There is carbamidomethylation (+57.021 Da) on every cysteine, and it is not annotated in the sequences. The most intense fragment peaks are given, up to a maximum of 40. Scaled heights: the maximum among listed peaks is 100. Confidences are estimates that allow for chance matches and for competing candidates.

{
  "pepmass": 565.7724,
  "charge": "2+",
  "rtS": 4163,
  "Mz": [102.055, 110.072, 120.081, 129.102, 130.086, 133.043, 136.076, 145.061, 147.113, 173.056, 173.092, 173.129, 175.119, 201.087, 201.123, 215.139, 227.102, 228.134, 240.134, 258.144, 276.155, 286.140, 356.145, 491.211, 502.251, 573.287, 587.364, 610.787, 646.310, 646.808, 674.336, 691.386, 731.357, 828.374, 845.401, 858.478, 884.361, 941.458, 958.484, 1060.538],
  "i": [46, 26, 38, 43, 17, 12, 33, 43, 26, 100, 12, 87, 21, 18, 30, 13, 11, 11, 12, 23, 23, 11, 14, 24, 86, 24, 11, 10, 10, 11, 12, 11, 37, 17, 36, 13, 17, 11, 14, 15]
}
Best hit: (+43.01)-ELNGTAPEEK [very strong, 99%]
Modifications: carbamylation on the N-terminus
Elemental formula: C46H75N13O20
Monoisotopic mass: 1129.5251 Da
Precursor error: +4.5 ppm
Explained intensity: 60%
Cleavages seen: 8 of 9
Protein match: Phospholipase A-2-activating protein (PLAA, Q9Y263)
Residues: 557-566
Order not fixed by the main ion series: P7-E8
Marked peaks: y_1 (147.113), y_2 (276.155), y_4 (502.251), y_5 (573.287), y_6 (674.336), y_7 (731.357), y_8 (845.401), y_9 (958.484), b_1 (173.056), b_2 (286.140), y_1-H2O (129.102), y_1-NH3 (130.086), y_8-NH3 (828.374), y_9-NH3 (941.458), a_1 (145.061), a_2 (258.144), int TA (173.092), int PE (227.102), int LN (228.134), int PEE (356.145), E immonium (102.055)

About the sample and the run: Taxon: Homo sapiens. Conditions of this sample: material: cell line; strain: SNU119. Proteolytic enzyme: trypsin. Which fragmentation method? HCD.